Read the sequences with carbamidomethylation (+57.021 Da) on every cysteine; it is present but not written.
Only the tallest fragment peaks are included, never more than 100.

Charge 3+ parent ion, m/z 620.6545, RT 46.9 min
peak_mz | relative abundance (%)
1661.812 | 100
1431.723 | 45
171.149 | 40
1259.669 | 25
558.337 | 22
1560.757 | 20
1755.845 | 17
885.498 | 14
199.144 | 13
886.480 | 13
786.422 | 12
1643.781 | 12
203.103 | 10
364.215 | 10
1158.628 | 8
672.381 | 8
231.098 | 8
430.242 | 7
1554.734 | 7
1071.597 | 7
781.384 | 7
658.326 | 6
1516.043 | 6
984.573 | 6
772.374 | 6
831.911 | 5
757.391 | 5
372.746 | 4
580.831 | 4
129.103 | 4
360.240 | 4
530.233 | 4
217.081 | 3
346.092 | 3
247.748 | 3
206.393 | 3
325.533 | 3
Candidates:
1. VVTEGDTSSVVNNPTGRK: 99%
Calculated monoisotopic mass: 1858.9385 Da | Mass error: +1.7 ppm | Matched intensity: 75% | Protein: Stationary-phase-induced ribosome-associated protein (sra, Q7CQJ0) | Position in protein: 23-40 | Organism: Salmonella typhimurium | Order taken from the database: G5-D6, P14-T15, G16-K18
Peak labels:
m/z 129.103: y1-H2O
m/z 171.149: a2
m/z 199.144: b2
m/z 203.103: internal-TE-CO
m/z 217.081: internal-DT
m/z 231.098: internal-TE
m/z 360.240: y3
m/z 558.337: y5
m/z 672.381: y6
m/z 772.374: y15-NH3++
m/z 786.422: y7
m/z 885.498: y8
m/z 984.573: y9
m/z 1071.597: y10
m/z 1158.628: y11
m/z 1259.669: y12
m/z 1431.723: y14
m/z 1560.757: y15
m/z 1661.812: y16

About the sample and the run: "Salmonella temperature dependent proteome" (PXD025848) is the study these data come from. Sample species: Salmonella enterica subsp. enterica serovar Typhimurium str. 14028S. Experimental condition: strain: 14028s (NCTC 12023); genotype: wild type; material: whole cell lysate; treatment: growth temperature 20 °C; medium: LB medium. The proteins underwent trypsin digestion. Instrument for these spectra: Q Exactive.